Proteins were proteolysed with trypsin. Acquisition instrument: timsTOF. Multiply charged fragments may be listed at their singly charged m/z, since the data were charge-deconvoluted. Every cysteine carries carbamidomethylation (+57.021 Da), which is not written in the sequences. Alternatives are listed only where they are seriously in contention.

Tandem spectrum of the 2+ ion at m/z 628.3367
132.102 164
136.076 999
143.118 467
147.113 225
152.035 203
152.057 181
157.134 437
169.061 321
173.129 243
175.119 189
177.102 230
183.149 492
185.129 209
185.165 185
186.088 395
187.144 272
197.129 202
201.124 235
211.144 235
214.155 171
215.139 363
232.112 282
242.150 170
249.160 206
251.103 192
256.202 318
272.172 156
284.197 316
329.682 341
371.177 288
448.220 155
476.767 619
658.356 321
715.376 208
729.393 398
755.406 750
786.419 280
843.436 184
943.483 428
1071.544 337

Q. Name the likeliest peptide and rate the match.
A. AIGDLASAEVGPR - confident, 99%

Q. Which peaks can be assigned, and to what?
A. 175.119 = y(1); 272.172 = y(2); 715.376 = y(7); 786.419 = y(8); 1071.544 = y(11); 185.129 = b(2); 242.150 = b(3); 157.134 = a(2); 214.155 = a(3)